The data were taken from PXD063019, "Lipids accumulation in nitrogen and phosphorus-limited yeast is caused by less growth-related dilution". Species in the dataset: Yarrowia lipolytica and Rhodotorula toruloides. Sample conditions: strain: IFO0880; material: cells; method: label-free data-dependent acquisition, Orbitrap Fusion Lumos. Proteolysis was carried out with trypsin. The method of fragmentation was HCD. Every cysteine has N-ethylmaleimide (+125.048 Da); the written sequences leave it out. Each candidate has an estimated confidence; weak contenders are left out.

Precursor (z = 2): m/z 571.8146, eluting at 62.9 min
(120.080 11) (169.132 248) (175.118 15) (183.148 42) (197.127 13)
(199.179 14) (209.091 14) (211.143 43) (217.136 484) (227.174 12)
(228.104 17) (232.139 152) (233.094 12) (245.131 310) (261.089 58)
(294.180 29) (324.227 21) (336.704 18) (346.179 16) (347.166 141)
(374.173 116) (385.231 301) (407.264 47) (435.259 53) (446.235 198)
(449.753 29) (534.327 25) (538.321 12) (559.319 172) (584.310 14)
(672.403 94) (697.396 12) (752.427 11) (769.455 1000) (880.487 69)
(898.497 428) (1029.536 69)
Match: LMEPLLVDGR (very high)
Mods: none
Molecular formula: C50H87N13O15S
Theoretical neutral mass: 1141.6165 Da
Precursor error: -1.6 ppm
Neutral mass: 1141.615 Da
Termini: one end was not made by the enzyme
Stretches of unproven order: none
Fragment matches:
175.118,y1
183.148,internal PL-CO
199.179,internal LL-CO
211.143,internal PL
217.136,a2
227.174,internal LL
232.139,y2
233.094,internal ME-CO
245.131,b2
261.089,internal ME
324.227,internal PLL
336.704,y6²⁺
346.179,a3
347.166,y3
374.173,b3
385.231,y7²⁺
446.235,y4
449.753,y8²⁺
538.321,internal PLLVD
559.319,y5
584.310,b5
672.403,y6
697.396,b6
752.427,y7-NH3
769.455,y7
880.487,y8-H2O
898.497,y8
1029.536,y9